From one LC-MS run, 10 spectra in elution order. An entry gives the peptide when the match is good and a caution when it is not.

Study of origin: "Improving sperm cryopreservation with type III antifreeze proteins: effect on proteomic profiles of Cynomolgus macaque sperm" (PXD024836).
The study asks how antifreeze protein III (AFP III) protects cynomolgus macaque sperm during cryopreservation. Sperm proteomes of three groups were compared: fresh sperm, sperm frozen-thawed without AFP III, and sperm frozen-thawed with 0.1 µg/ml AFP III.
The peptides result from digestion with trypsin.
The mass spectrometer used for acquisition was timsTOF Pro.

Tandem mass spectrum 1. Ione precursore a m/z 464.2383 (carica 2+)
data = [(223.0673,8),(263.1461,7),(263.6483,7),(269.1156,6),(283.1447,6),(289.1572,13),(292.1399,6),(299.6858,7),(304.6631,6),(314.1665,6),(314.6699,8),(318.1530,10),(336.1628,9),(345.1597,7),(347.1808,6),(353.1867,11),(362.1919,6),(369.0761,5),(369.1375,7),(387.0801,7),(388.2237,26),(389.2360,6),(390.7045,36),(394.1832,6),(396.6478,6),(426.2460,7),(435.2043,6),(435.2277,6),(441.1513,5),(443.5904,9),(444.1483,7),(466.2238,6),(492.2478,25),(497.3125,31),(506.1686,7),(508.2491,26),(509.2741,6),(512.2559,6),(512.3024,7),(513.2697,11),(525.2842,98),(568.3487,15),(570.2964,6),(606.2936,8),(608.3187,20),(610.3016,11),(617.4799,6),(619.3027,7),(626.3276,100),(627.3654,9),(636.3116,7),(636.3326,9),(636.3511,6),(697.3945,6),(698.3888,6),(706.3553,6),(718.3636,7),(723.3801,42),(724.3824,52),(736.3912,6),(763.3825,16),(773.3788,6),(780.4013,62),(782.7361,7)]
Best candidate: FGPTHVNR
Match confidence: 99%
Modified residues: none; Calculated mass: 926.4722 Da; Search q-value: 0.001; Measured neutral mass: 926.462 Da; Cleavage: one end was not made by the enzyme
Peak labels: 263.1461 -> y4²⁺, 289.1572 -> y2, 304.6631 -> y5-H2O²⁺, 318.1530 -> int. PTH-H2O, 336.1628 -> int. PTH, 353.1867 -> y6-H2O²⁺, 362.1919 -> y6²⁺, 388.2237 -> y3, 390.7045 -> y7²⁺, 435.2277 -> int. PTHV, 508.2491 -> y4-NH3, 525.2842 -> y4, 608.3187 -> y5-H2O, 626.3276 -> y5, 706.3553 -> y6-NH3, 723.3801 -> y6, 763.3825 -> y7-NH3, 780.4013 -> y7

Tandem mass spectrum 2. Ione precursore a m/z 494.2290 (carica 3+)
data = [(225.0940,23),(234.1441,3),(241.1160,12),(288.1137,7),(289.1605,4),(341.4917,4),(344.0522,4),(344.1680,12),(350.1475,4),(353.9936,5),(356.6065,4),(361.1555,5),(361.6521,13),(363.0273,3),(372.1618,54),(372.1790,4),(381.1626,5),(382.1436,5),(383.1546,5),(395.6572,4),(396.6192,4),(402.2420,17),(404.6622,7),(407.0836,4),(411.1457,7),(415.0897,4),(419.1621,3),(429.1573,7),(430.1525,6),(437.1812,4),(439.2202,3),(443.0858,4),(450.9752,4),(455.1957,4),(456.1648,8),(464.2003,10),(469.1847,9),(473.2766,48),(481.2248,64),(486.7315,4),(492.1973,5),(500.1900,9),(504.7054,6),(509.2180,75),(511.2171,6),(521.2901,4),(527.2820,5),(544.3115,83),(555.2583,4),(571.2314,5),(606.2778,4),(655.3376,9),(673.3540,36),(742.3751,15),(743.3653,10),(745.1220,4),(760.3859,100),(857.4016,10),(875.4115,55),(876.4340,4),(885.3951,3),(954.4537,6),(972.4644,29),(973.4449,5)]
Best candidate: unassigned
Measured neutral mass: 1479.665 Da

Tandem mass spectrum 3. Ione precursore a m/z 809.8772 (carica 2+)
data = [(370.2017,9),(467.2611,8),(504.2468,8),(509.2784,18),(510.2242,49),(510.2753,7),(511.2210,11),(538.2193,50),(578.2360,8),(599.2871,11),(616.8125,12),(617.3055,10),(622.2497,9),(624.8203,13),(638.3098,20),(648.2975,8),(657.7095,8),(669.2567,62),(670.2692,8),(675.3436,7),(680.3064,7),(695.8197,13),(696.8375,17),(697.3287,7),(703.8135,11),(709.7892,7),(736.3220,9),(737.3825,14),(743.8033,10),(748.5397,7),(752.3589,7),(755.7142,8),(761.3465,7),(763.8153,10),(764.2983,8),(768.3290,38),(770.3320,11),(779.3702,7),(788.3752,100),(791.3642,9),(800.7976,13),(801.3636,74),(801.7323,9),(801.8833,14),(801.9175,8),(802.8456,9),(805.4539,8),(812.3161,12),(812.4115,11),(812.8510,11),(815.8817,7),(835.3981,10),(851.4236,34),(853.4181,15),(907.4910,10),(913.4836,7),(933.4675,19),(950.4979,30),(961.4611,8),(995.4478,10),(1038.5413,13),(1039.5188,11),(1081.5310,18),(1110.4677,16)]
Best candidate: DIDGHMVNLDK(+43.01)YR
Match confidence: 85%
Modified residues: carbamylation on K11; Calculated mass: 1617.7569 Da; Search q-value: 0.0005; Measured neutral mass: 1617.740 Da
Peak labels: 509.2784 -> y3, 510.2242 -> a5, 538.2193 -> b5, 638.3098 -> y10²⁺, 669.2567 -> b6, 695.8197 -> y11²⁺, 737.3825 -> y5, 752.3589 -> y12²⁺, 768.3290 -> b7, 801.3636 -> precursor-NH3²⁺, 851.4236 -> y6, 933.4675 -> y7-NH3, 950.4979 -> y7, 995.4478 -> b9, 1081.5310 -> y8, 1110.4677 -> b10

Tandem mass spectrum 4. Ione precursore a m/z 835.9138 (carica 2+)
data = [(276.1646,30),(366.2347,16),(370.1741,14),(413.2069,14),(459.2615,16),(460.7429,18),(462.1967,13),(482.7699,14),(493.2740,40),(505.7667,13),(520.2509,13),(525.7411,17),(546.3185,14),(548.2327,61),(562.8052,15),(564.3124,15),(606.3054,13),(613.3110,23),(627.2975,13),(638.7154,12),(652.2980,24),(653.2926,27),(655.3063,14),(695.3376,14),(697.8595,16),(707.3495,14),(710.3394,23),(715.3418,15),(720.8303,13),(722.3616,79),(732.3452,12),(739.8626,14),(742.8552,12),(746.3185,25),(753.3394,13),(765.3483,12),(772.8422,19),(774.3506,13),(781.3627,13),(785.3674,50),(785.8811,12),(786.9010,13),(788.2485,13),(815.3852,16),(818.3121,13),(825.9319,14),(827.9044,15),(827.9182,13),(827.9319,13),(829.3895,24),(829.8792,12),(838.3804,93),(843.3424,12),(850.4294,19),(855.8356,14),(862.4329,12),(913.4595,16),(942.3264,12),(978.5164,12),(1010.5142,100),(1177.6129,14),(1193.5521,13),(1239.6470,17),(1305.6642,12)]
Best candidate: STMLDLPKPPAEDTR
Match confidence: 60%
Measured neutral mass: 1669.813 Da
Peak labels: 276.1646 -> y2, 505.7667 -> y9²⁺, 548.2327 -> b5, 739.8626 -> b14-H2O²⁺, 785.3674 -> y7, 913.4595 -> y8, 1010.5142 -> y9

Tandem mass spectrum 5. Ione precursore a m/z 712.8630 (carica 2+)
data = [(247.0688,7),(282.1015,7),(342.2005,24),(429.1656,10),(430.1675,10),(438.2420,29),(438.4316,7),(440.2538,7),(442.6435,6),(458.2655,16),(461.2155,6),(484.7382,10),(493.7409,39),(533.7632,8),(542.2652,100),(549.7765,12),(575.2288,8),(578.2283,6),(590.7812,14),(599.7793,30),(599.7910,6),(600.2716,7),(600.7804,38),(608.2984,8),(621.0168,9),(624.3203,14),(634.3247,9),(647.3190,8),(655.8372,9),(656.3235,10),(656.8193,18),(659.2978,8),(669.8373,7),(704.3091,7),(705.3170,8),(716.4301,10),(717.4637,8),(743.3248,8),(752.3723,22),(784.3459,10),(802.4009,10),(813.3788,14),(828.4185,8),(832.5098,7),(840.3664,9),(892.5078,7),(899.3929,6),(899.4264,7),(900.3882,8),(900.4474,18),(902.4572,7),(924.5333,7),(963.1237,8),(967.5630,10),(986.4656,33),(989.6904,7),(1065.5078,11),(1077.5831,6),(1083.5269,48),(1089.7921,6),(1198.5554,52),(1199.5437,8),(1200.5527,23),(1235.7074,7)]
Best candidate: LIDPSFQWHGPK
Match confidence: 99%
Modified residues: none; Calculated mass: 1423.7248 Da; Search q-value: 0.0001; Measured neutral mass: 1423.711 Da; Cleavage: one end was not made by the enzyme
Peak labels: 342.2005 -> b3, 438.2420 -> y4, 484.7382 -> y8-H2O²⁺, 493.7409 -> y8²⁺, 533.7632 -> y9-NH3²⁺, 542.2652 -> y9²⁺, 590.7812 -> y10-H2O²⁺, 599.7910 -> y10²⁺, 624.3203 -> y5, 647.3190 -> y11-H2O²⁺, 656.3235 -> y11²⁺, 752.3723 -> y6, 986.4656 -> y8, 1065.5078 -> y9-H2O, 1083.5269 -> y9, 1198.5554 -> y10

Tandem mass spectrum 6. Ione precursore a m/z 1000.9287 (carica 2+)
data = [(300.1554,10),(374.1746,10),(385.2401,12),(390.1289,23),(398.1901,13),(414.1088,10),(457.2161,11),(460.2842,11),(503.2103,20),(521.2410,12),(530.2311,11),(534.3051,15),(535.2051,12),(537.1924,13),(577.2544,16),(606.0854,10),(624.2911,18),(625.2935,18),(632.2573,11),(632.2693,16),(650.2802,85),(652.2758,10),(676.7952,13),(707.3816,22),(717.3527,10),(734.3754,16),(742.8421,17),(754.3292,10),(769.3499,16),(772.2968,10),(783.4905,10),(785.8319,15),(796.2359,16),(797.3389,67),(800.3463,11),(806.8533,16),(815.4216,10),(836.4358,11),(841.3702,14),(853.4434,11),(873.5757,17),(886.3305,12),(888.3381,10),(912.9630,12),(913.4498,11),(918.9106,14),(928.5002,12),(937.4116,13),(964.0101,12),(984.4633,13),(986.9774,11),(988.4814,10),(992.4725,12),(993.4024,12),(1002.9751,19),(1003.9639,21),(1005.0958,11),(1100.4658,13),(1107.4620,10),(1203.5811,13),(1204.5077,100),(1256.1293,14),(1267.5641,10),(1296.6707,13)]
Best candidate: EMELFFPSSGGC(+57.02)GPAN(+0.98)TAK
Match confidence: 50%
Measured neutral mass: 1999.843 Da
Peak labels: 390.1289 -> b3, 503.2103 -> b4, 632.2693 -> b5-H2O, 650.2802 -> b5, 769.3499 -> a6, 797.3389 -> b6, 1107.4620 -> y12, 1204.5077 -> y13

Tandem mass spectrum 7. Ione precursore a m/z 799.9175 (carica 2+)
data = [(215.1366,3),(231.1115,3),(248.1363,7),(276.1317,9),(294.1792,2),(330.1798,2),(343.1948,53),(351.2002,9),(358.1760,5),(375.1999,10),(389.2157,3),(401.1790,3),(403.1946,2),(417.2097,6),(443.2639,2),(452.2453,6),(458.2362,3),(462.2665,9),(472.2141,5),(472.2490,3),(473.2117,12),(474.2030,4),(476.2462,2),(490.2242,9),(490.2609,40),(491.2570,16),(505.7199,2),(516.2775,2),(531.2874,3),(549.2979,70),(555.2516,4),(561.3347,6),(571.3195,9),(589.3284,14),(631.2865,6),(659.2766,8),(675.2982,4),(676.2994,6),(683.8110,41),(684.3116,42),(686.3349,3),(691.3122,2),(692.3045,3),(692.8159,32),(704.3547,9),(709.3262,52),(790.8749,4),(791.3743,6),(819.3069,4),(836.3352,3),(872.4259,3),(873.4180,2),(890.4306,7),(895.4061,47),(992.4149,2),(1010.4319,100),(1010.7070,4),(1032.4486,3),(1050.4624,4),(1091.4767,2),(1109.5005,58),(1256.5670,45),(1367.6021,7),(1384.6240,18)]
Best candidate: not identified
Measured neutral mass: 1597.820 Da

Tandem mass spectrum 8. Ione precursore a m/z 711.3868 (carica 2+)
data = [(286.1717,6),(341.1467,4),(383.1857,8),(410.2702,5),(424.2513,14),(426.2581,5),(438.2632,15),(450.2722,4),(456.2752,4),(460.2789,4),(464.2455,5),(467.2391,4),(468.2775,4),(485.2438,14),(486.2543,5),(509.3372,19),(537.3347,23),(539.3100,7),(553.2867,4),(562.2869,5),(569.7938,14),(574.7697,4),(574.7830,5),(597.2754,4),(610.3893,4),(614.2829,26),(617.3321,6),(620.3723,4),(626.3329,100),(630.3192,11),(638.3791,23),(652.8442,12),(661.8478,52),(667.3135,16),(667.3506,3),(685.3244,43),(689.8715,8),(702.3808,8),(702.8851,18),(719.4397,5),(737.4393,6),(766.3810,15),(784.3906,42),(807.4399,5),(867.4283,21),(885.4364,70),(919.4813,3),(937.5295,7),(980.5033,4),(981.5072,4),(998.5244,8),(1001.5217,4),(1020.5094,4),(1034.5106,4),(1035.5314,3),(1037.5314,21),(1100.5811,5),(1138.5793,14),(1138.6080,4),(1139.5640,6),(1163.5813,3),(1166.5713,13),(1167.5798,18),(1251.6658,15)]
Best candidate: unidentified
Measured neutral mass: 1420.759 Da

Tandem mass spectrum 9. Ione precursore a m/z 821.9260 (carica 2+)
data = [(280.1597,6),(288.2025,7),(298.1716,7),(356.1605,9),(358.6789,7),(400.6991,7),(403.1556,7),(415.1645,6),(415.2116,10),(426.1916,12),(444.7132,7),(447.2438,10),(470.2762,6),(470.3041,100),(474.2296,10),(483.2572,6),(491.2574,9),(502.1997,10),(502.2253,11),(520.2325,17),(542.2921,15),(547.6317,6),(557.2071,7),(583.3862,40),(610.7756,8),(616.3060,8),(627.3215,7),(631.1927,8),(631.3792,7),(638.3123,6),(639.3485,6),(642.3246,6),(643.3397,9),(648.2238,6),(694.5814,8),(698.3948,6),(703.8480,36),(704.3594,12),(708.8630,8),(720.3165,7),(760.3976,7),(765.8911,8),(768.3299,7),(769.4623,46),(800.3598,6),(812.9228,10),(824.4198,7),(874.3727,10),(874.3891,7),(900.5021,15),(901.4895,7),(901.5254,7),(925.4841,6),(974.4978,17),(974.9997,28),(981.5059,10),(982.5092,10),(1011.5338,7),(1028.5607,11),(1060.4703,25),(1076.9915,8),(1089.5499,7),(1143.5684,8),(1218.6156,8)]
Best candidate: ILDGTDQMWLPVVR
Match confidence: 90%
Modified residues: none; Calculated mass: 1641.8549 Da; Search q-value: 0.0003; Measured neutral mass: 1641.837 Da; Cleavage: one end was not made by the enzyme
Peak labels: 470.3041 -> y4, 583.3862 -> y5, 642.3246 -> y11-H2O²⁺, 769.4623 -> y6, 812.9228 -> precursor-H2O²⁺, 874.3891 -> b8, 900.5021 -> y7, 1011.5338 -> y8-NH3, 1028.5607 -> y8, 1060.4703 -> b9

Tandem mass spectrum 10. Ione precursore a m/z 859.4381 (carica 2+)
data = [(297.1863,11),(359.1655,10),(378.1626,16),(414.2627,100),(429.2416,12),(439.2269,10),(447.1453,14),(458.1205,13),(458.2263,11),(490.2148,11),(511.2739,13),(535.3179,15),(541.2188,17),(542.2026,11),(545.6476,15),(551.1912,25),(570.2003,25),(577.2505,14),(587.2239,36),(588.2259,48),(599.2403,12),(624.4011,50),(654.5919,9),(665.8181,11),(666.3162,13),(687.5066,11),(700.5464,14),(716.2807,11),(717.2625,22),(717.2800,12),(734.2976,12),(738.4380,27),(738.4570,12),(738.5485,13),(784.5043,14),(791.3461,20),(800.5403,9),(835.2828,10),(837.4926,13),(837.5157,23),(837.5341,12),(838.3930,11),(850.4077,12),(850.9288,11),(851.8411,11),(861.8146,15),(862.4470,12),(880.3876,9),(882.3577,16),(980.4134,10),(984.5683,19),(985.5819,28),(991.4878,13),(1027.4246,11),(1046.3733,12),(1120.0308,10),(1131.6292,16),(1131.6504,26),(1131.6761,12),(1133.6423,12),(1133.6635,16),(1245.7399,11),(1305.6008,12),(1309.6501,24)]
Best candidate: EN(+0.98)DNLFFVNPIPLGK
Match confidence: 65%
Close rivals: ENDN(+0.98)LFFVNPIPLGK (prob. 20%)
Measured neutral mass: 1716.862 Da
Peak labels for the first candidate: 414.2627 -> y4, 570.2003 -> b5-NH3, 587.2239 -> b5, 624.4011 -> y6, 716.2807 -> b6-H2O, 717.2800 -> b6-NH3, 734.2976 -> b6, 738.4570 -> y7, 837.5157 -> y8, 850.9288 -> precursor-NH3²⁺, 980.4134 -> b8, 984.5683 -> y9, 1131.6504 -> y10